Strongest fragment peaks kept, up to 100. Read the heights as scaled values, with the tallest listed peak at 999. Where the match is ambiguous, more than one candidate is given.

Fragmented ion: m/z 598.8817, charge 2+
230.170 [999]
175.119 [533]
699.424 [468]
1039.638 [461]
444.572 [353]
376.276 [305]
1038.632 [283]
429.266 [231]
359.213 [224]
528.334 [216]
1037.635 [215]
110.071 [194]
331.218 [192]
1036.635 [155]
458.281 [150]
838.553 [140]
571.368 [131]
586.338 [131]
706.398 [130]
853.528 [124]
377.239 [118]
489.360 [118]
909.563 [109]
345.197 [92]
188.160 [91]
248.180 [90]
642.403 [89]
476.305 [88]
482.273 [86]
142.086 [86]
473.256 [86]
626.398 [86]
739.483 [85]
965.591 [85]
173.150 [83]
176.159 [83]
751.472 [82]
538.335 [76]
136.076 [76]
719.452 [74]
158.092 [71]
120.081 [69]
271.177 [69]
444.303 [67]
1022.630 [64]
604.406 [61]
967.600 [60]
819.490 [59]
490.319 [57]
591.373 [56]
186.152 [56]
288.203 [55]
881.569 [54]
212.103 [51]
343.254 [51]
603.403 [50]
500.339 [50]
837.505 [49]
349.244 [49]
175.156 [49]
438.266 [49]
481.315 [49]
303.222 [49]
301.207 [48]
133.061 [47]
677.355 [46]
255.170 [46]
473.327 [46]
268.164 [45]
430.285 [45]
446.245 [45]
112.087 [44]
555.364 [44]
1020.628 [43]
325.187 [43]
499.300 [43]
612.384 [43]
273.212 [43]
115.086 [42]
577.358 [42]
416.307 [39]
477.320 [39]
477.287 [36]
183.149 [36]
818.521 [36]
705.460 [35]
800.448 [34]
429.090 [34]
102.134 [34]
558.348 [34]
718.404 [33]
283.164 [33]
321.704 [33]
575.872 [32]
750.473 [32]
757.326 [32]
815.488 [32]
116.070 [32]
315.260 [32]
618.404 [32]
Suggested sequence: [TMT6plex]-EVIAGPLLR
Conf.: 0.99
Molecular formula: C52[13C]4H98N13[15N]O14
Error: -0.3 ppm
Share of listed intensity explained: 37%
Cleavages seen: 7 of 8
Organism: Rattus norvegicus
Order not fixed by the main ion series: P6-L7
Fragment assignments: 112.09 is imm R-NH3, 158.09 is y1-NH3, 175.12 is y1, 230.17 is tag ion, 268.16 is int GPL, 271.18 is y2-NH3, 288.20 is y2, 331.22 is a1, 359.21 is b1, 430.29 is a2, 458.28 is b2, 481.32 is y4-NH3, 538.34 is y5-NH3, 555.36 is y5, 571.37 is b3, 626.40 is y6, 642.40 is b4, 699.42 is b5, 739.48 is y7, 838.55 is y8, 881.57 is a7, 909.56 is b7

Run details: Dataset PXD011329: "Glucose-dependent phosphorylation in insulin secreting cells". The analysed material came from Rattus norvegicus. Conditions of this sample: strain: INS-1E; material: cell lysate; medium: Krebs-Ringer bicarbonate HEPES buffer; multiplexed conditions: high glucose 16.7 mM and low glucose 2.5 mM at 5, 30 and 60 min. Digestion: trypsin. These spectra were measured on LTQ Orbitrap Elite.